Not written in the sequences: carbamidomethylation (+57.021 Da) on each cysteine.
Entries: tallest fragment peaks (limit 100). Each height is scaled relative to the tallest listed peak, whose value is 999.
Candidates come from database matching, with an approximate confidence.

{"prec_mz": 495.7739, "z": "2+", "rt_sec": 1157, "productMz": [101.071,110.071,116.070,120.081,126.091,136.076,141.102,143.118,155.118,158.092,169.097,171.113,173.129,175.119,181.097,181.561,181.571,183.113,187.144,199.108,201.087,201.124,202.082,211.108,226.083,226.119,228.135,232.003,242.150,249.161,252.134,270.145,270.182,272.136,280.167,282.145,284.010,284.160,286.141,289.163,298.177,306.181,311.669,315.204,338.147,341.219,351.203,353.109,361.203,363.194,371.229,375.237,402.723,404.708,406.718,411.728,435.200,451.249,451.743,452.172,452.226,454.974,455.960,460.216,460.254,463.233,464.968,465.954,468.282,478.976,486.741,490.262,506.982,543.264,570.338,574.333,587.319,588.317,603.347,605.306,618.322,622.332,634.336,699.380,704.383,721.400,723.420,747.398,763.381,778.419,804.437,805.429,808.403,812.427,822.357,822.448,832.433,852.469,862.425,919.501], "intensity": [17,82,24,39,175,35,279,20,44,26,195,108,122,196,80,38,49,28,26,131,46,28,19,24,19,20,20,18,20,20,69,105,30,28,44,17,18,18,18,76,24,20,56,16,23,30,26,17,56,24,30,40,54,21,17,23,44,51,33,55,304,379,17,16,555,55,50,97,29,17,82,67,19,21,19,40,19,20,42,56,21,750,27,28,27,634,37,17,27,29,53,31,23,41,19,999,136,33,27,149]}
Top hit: APTVK[Acetyl]YNR, probability 99%
Elemental formula: C44H71N13O13
Cleavages seen: 7 of 7
Observed mass: 989.533 Da
Residues the ladder does not order: none
What each peak is: 822.448 y_6, 622.332 y_4, 721.400 y_5, 460.254 y_7^2+, 452.226 y_3, 141.102 a_2, 175.119 y_1, 169.097 b_2, 126.091 imm K(ac)-NH3, 919.501 y_7, 199.108 internal-PT, 173.129 internal-TV-CO, 171.113 internal-PT-CO, 270.145 b_3, 181.097 internal-PT-H2O, 289.163 y_2, 252.134 b_3-H2O, 311.669 y_4^2+, 361.203 y_5^2+, 605.306 y_4-NH3, 402.723 y_6-H2O^2+, 804.437 y_6-H2O, 451.249 y_7-H2O^2+, 280.167 internal-PTV-H2O, 435.200 y_3-NH3, 136.076 imm Y, 451.743 y_7-NH3^2+, 805.429 y_6-NH3, 371.229 internal-TVK[Acetyl], 270.182 internal-VK[Acetyl], 468.282 internal-PTVK[Acetyl], 272.136 y_2-NH3, 201.124 internal-TV, 183.113 internal-TV-H2O, 158.092 y_1-NH3, 351.203 b_4-H2O, 298.177 internal-PTV, 411.728 y_6^2+, 143.118 imm K(ac), 242.150 a_3

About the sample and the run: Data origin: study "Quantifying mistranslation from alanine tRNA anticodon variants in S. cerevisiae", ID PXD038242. The sample was taken from Saccharomyces cerevisiae. Experimental condition: material: cells; medium: medium lacking leucine and uracil. The proteins underwent trypsin digestion. Instrument used: Orbitrap Eclipse. Fragmentation used: HCD.